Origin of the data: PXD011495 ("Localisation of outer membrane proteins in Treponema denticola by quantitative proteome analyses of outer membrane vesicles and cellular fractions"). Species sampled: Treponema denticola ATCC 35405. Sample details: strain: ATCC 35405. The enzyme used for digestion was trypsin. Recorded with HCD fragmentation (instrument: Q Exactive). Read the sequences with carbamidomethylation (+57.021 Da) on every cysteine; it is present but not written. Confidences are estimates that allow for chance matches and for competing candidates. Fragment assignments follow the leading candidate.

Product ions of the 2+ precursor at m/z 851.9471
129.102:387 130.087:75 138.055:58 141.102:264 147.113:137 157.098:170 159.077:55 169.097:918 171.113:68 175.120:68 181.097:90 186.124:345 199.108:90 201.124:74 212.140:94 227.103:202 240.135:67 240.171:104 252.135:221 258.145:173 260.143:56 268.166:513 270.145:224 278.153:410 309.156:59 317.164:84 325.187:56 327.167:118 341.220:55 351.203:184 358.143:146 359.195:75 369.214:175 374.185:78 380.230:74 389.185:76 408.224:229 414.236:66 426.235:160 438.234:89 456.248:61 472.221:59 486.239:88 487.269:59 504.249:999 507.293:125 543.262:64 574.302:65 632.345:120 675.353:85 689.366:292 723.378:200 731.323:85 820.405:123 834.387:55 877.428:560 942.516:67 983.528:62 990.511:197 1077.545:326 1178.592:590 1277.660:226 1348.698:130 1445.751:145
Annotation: 129.102 -> a(2) | 130.087 -> y(1)-17 | 141.102 -> int PA-28 | 147.113 -> y(1) | 157.098 -> b(2) | 159.077 -> int GT | 169.097 -> int PA | 171.113 -> int AV | 181.097 -> int TP-18 | 186.124 -> int GK | 199.108 -> int TP | 201.124 -> int VT | 227.103 -> int PE | 240.135 -> b(3)-18 | 252.135 -> int TPA-18 | 258.145 -> b(3) | 260.143 -> y(2)-18 | 268.166 -> int PAV | 270.145 -> int TPA | 278.153 -> y(2) | 317.164 -> int MGK | 327.167 -> int GTPA | 358.143 -> int PEM | 359.195 -> int AVTS | 369.214 -> int TPAV | 374.185 -> int GMGK | 389.185 -> y(3)-18 | 408.224 -> b(5)-18 | 426.235 -> b(5) | 456.248 -> int PAVTS | 486.239 -> y(4)-18 | 504.249 -> y(4) | 507.293 -> b(6)-18 | 632.345 -> y(5) | 689.366 -> y(6) | 723.378 -> y(14)^2 | 820.405 -> y(7) | 877.428 -> y(8) | 990.511 -> y(9) | 1077.545 -> y(10) | 1178.592 -> y(11) | 1277.660 -> y(12) | 1348.698 -> y(13) | 1445.751 -> y(14)
First choice: VGTPAVTSLGMGKPEMK
How sure: 99%
Mods: none | Theoretical neutral mass: 1701.8794 Da | Error: +0.2 ppm | Intensity explained: 87% | Bonds covered: 14 of 16 | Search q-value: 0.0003 | Source protein: Serine hydroxymethyltransferase (glyA, Q73JA7) | Location: 425-441 | Organism: Treponema denticola | Order not fixed by the main ion series: V1-G2, P14-E15